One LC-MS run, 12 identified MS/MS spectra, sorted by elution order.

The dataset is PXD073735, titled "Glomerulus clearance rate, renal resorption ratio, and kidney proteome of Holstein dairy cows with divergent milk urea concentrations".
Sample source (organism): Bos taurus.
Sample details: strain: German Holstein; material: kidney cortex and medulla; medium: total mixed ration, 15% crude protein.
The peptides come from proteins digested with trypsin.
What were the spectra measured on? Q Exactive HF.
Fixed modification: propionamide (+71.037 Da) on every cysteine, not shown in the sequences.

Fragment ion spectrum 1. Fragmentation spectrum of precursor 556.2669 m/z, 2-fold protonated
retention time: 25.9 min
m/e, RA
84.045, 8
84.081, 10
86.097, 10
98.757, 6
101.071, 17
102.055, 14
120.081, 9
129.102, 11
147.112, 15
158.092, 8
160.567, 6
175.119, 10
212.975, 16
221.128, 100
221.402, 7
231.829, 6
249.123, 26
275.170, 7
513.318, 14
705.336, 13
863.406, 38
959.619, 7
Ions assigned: y1 147.112; y2 275.170; y6 705.336; y8 863.406; b2 249.123; y1-H2O 129.102; a2 221.128; imm(E-H2O) 84.045; imm(K-NH3) 84.081; imm(Q) 101.071; imm(E) 102.055; imm(F) 120.081
What it could be:
  TFSASDEVQK (confidence 90%)

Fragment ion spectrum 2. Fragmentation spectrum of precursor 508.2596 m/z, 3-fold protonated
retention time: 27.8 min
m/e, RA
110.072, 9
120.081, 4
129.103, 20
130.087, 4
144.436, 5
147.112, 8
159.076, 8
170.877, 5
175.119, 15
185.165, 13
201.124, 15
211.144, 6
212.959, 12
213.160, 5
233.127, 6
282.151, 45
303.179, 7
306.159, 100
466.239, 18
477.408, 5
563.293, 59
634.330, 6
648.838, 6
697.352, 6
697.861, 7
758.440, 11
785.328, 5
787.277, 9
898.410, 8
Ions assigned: y1 175.119; y3 303.179; y4 466.239; y5 563.293; y5 2+ 282.151; y6 634.330; b2 2+ 129.103; SA internal 159.076; imm(F) 120.081
What it could be:
  KKFPEDGSAPYGAR (confidence 90%)

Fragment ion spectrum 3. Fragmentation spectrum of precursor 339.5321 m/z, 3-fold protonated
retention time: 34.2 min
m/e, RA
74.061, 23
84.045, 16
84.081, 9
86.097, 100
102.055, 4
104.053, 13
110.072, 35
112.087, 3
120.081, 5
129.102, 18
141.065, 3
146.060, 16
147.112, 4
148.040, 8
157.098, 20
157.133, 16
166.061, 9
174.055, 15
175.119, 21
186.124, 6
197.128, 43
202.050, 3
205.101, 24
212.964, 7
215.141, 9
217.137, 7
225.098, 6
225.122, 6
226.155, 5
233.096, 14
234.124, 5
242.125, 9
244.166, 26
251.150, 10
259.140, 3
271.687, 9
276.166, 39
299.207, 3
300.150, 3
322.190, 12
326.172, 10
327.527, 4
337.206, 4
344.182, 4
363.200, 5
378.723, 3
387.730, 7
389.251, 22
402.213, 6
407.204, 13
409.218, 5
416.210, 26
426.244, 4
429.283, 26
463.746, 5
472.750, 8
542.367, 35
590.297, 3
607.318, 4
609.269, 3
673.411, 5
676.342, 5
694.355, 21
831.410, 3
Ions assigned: y1 147.112; y1 2+ 74.061; y2 244.166; y4 429.283; y4 2+ 215.141; y5 542.367; y5 2+ 271.687; y6 673.411; y6 2+ 337.206; y7 2+ 387.730; b3 344.182; y1-H2O 129.102; y2-H2O 226.155; y7-H2O 2+ 378.723; b2-H2O 225.122; b3-H2O 326.172; a1 102.055; LGK internal 299.207; imm(E-H2O) 84.045; imm(K-NH3) 84.081; imm(L/I) 86.097; imm(M) 104.053
What it could be:
  ELTMLGKPK (confidence 99%)

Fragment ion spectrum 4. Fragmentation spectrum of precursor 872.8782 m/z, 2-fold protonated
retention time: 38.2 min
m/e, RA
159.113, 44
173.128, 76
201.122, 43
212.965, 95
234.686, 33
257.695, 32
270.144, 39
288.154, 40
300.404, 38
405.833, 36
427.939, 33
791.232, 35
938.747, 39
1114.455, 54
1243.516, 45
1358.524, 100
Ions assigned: y10 1114.455; y12 1358.524; b2 201.122; b3 288.154; b3-H2O 270.144; a2 173.128
What it could be:
  SLSVDETEESSYGEGR (confidence 90%)

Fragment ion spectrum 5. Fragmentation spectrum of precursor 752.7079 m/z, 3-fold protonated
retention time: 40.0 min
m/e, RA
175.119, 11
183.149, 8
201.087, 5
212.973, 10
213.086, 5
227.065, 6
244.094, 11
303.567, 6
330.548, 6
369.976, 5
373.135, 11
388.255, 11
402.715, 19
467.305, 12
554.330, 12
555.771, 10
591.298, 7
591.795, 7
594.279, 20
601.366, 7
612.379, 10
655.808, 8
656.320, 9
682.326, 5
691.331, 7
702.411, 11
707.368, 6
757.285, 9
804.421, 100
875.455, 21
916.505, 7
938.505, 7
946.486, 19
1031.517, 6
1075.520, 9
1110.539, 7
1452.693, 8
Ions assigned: y1 175.119; y6 594.279; y7 707.368; y8 804.421; y8 2+ 402.715; y9 875.455; y10 946.486; y11 1075.520; b5 467.305; b6 554.330; b10 938.505; b12 1110.539; b12 2+ 555.771; b13 2+ 591.298; b14 2+ 655.808; b15 2+ 691.331; b16 1452.693; b15-H2O 2+ 682.326; AE internal 201.087; GDA internal 244.094; EGDA internal 373.135; b13 2+ M+1 591.795
What it could be:
  KGPLASPGTEGDAEAAPLSSSSAR (confidence 90%)

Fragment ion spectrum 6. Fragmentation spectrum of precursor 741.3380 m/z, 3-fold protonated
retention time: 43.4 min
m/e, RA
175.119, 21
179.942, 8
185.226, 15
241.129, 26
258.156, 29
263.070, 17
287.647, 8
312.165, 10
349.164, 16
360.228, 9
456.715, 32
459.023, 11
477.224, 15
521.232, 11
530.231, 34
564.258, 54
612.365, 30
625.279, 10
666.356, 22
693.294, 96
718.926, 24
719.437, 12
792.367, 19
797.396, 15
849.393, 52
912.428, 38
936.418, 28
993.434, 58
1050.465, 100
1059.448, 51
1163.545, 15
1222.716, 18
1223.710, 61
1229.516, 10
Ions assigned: y1 175.119; y2 349.164; y3 477.224; y4 564.258; y5 693.294; y6 792.367; y7 849.393; y8 936.418; y9 993.434; y10 1050.465; y11 1163.545; b7 666.356; b8 797.396; b9 912.428; b9 2+ 456.715; b10 1059.448; b10 2+ 530.231; b10-H2O 2+ 521.232; DM(ox) internal 263.070
What it could be:
  TAIHTAAMDM(ox)LGGSGVESQCR (confidence 99%)

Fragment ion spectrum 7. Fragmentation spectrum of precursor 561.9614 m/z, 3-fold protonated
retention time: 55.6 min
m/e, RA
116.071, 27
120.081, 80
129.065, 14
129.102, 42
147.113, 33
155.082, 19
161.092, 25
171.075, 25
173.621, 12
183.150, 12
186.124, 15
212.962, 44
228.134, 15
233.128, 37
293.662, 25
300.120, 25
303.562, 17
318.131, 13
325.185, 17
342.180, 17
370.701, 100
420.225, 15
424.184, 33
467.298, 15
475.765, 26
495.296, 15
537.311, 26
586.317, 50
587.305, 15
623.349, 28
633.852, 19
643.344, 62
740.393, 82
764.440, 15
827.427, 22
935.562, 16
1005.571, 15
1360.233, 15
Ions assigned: y1 147.113; y6 586.317; y6 2+ 293.662; y7 643.344; y8 740.393; y8 2+ 370.701; y9 827.427; b5 495.296; b6 623.349; y1-H2O 129.102; a5 467.298; PG internal 155.082; LN internal 228.134; PLN internal 325.185; NVQ internal 342.180; PGPGD internal 424.184; imm(F) 120.081
What it could be:
  APLNVQFSSPGPGDAVK (confidence 90%)

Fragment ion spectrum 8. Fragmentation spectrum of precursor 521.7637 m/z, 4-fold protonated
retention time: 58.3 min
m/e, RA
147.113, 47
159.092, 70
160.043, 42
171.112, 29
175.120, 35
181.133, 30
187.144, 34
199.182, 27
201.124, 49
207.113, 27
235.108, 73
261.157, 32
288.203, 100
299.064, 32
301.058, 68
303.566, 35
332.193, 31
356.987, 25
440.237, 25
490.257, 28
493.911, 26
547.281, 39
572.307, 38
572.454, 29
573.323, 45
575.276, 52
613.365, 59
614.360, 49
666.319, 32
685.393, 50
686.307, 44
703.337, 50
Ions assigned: y1 147.113; y2 261.157; y3 332.193; y5 575.276; y6 703.337; b6 572.307; b7 685.393; y6-NH3 686.307
What it could be:
  GDKVTALYEGFTVQNEANK (confidence 90%)

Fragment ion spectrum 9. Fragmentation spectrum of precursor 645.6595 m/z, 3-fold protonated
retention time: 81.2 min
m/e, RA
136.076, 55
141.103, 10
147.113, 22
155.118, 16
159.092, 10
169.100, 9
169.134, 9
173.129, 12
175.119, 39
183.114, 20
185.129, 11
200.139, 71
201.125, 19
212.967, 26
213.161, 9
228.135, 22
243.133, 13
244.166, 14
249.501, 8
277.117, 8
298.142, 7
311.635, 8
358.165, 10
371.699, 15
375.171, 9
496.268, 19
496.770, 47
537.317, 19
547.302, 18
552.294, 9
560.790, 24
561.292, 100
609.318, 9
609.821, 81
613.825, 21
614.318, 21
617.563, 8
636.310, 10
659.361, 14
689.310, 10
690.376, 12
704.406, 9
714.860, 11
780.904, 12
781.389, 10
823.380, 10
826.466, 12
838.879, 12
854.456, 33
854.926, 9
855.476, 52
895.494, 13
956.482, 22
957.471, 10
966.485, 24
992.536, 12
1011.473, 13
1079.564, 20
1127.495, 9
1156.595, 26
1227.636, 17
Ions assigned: y1 175.119; y6 690.376; y8 956.482; y10 1156.595; y11 1227.636; y11 2+ 614.318; y14 2+ 780.904; b2 228.135; b3 375.171; a2 200.139; imm(Y) 136.076
What it could be:
  NIM(ox)GYIASLHELATTER (confidence 90%)

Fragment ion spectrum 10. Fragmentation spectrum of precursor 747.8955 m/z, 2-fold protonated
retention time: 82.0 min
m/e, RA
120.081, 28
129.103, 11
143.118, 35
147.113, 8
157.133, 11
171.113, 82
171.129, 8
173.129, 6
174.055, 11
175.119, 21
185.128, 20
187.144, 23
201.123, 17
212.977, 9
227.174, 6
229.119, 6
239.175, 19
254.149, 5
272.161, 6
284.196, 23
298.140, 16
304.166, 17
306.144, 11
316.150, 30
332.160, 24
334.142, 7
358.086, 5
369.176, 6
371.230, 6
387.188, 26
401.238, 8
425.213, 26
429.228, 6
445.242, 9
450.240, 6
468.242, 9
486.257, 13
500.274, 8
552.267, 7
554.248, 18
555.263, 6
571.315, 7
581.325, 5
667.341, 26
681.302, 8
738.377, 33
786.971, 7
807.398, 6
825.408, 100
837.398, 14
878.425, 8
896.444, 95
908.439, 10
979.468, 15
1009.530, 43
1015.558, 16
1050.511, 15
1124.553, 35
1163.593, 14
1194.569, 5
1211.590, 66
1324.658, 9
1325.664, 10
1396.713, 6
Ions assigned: y1 175.119; y3 425.213; y5 667.341; y6 738.377; y7 825.408; y8 896.444; y9 1009.530; y10 1124.553; y11 1211.590; y12 1324.658; b2 171.113; b3 284.196; b4 371.230; b5 486.257; y7-H2O 807.398; y8-H2O 878.425; y11-NH3 1194.569; b5-H2O 468.242; b6-H2O 581.325; a2 143.118; AL-CO internal 157.133; LS-CO internal 173.129; AL internal 185.128; LS internal 201.123; DL internal 229.119; ALS-H2O internal 254.149; ALS internal 272.161; LSD-H2O internal 298.140; LSD internal 316.150; ALSD internal 387.188; y12 M+1 1325.664
What it could be:
  VALSDLASALESYR (confidence 99%)

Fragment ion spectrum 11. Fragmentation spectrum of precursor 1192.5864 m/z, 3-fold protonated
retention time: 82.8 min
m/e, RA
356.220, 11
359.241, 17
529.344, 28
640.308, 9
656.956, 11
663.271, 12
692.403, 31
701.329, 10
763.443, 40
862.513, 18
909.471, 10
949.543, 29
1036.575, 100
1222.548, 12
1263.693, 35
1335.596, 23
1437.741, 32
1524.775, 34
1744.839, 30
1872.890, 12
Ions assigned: y3 359.241; y5 529.344; y6 692.403; y7 763.443; y8 862.513; y9 949.543; y10 1036.575; y13 1263.693; y14 1437.741; y15 1524.775; y17 1744.839; y18 1872.890; b3 356.220; b11 1222.548; b12 1335.596; b6-H2O 701.329
What it could be:
  EIISEM(ox)GELGM(ox)LGPTIQGYSCAGVSSVAYGLLAR (confidence 90%)

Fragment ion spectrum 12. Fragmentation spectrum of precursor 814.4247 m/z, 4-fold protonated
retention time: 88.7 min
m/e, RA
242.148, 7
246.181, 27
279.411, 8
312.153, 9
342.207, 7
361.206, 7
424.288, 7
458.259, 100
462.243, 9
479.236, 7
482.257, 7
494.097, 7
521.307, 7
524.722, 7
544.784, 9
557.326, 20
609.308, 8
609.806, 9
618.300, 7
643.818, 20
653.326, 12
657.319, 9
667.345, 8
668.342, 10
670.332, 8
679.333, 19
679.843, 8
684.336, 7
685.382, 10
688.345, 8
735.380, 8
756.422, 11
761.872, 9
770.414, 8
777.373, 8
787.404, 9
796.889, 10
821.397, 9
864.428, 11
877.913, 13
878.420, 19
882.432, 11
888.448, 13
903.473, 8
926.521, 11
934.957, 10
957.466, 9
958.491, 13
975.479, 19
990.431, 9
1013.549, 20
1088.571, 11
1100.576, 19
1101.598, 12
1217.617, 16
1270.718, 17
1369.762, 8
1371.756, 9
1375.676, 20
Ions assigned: y2 246.181; y3 361.206; y4 458.259; y5 557.326; y6 685.382; y7 756.422; y9 926.521; y10 1013.549; y11 1100.576; y13 1270.718; y14 1369.762; b7 787.404; b8 888.448; b9 975.479; b10 1088.571; b10 2+ 544.784; b11 1217.617; b11 2+ 609.308; b13 1375.676; b13 2+ 688.345; b14 2+ 761.872; b6-NH3 2+ 312.153; b9-H2O 957.466; b9-H2O 2+ 479.236; b12-H2O 2+ 643.818; b13-H2O 2+ 679.333; b13-NH3 2+ 679.843; b16-H2O 2+ 877.913; b16-NH3 2+ 878.420; b17-NH3 2+ 934.957; LGA internal 242.148; b11 2+ M+1 609.806
What it could be:
  ASLDRPFTSLESAFYSIVGLSSLGAQVPDVK (confidence 90%)